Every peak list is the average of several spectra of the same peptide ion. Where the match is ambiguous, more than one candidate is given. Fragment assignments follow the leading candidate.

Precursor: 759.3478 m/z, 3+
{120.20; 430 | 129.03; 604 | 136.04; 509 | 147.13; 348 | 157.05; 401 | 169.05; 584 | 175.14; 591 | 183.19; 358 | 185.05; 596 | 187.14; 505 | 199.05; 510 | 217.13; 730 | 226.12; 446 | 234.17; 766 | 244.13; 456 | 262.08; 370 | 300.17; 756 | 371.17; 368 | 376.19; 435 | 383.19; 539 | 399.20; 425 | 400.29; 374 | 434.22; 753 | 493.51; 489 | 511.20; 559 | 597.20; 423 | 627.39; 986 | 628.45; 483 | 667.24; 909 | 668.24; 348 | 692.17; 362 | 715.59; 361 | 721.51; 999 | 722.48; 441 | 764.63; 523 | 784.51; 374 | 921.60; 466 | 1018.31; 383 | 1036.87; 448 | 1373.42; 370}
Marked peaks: 147.13 y1+, 234.17 y2+, 376.19 b5+, 434.22 y4+, 721.51 y7+, 722.48 y7+ isotope, 921.60 y9+
Putative peptide: SGGSSESS[Phospho]PLSGQNSLSSLSISK
Conf.: possible, 40%
Lower-ranked matches: SGGSSESSPLS[Phospho]GQNSLSSLSISK (unlikely, 15%); SGGSSES[Phospho]SPLSGQNSLSSLSISK (unlikely, 10%); SGGS[Phospho]SESSPLSGQNSLSSLSISK (unlikely, 5%); other (unlikely, 30%)
Same sequence; the site is what is uncertain.

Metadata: The sample analysed here came from Zea mays. Note that fragmentation was by HCD. Fragment m/z values are accurate only to about 0.5.